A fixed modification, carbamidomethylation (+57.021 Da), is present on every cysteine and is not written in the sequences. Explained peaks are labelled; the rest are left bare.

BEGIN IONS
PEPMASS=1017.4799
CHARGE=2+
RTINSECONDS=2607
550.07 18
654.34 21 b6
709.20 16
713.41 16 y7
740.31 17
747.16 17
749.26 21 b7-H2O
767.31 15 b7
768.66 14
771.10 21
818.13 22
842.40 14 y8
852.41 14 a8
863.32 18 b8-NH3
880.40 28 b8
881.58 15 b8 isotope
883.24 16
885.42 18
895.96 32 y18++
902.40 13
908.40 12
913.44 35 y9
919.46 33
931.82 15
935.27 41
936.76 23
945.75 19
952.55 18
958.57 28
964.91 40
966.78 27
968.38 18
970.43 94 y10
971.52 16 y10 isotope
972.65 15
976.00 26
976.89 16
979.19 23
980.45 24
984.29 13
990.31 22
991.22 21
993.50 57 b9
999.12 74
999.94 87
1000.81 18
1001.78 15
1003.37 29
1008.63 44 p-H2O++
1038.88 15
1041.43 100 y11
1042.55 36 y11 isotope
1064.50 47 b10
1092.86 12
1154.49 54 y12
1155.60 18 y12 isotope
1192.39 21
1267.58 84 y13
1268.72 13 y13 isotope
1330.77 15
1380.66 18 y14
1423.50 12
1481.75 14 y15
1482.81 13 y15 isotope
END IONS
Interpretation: NEGHDTIILAGAEYGSGSSR
Confidence: almost certain, 99%
Modifications: none | Calculated mass: 2032.9450 Da | Mass error: +0.1 ppm | Bonds covered: 10 of 19 | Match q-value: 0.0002 | Precursor neutral mass: 2032.945 Da | Residues the ladder does not order: N1-E2, G3-D5, Y14-R20

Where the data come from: Peptides were produced with trypsin as the protease. The spectra were recorded with CID fragmentation. MS2 resolution: low (0.5 m/z tolerance).